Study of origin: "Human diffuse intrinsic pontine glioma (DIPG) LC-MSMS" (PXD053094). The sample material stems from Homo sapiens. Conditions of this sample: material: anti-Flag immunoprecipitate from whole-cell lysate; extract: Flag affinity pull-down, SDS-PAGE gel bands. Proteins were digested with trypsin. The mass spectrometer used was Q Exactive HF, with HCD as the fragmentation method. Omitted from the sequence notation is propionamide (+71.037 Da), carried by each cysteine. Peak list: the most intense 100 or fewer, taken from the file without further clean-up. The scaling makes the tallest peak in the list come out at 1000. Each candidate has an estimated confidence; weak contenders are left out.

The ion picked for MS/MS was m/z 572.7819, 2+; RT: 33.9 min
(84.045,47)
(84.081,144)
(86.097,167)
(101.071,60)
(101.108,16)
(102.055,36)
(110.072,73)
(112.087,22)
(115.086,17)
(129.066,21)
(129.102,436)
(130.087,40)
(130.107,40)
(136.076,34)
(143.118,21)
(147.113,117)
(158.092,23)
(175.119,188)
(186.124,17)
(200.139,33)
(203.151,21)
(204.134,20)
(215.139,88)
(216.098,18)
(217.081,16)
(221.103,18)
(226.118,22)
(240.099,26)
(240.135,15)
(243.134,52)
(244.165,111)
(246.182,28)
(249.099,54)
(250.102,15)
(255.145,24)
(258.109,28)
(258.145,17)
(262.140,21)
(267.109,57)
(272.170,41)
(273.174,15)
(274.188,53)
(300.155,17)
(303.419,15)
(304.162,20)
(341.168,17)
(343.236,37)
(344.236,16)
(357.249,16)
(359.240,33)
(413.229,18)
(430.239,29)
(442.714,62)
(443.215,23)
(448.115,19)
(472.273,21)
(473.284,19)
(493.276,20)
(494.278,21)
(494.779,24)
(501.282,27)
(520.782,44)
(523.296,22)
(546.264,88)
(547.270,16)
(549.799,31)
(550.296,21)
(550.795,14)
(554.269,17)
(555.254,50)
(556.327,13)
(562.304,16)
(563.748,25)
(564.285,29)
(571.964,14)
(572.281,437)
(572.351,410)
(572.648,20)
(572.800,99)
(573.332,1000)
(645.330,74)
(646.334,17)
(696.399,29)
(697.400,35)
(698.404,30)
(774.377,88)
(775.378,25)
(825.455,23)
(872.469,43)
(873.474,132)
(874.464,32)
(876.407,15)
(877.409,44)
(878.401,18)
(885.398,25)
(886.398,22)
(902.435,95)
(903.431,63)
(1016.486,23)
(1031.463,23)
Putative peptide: LEQEVNQER (0.99)
Modifications: none | Formula: C46H77N15O19 | Calculated mass: 1143.5520 Da | Precursor error: -2.4 ppm | Backbone bonds with an ion: 6 of 8 | Organism: Homo sapiens | Observed mass: 1143.549 Da
Peak assignments: 175.119 (y1); 304.162 (y2); 546.264 (y4); 645.330 (y5); 774.377 (y6); 902.435 (y7); 243.134 (b2); 158.092 (y1-17); 885.398 (y7-17); 442.714 (y7-18^2+); 215.139 (a2); 84.045 (imm E-18); 86.097 (imm L/I); 101.071 (imm Q); 102.055 (imm E); 112.087 (imm R-17); 443.215 (y7-18^2+ iso1); 547.270 (y4 iso1); 646.334 (y5 iso1); 775.378 (y6 iso1); 886.398 (y7-17 iso1); 903.431 (y7 iso1)